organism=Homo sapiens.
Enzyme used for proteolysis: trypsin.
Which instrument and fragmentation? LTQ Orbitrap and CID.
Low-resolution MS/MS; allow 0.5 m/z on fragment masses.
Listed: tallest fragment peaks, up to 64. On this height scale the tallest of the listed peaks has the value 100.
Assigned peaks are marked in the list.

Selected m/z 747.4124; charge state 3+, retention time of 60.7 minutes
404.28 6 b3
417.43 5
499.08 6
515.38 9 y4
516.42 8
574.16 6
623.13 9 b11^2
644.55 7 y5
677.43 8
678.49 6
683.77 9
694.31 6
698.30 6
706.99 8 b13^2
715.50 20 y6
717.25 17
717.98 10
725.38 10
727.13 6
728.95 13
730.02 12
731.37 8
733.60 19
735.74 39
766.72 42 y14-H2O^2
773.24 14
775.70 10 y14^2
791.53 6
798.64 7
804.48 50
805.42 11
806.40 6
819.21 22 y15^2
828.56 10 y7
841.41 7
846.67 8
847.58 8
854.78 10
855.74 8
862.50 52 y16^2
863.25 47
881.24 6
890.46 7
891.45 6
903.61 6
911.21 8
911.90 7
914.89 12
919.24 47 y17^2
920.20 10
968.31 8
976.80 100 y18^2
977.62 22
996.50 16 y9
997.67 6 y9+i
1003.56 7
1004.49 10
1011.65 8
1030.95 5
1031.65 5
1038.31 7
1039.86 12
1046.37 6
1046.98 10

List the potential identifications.
1. C[+57.0215]KDISSALRVNPALAELNLR [secure]

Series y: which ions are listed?
y4, y5, y6, y7, y9, y14, y15, y16, y17 and y18.

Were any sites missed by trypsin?
Yes, 2: after K2 and R9.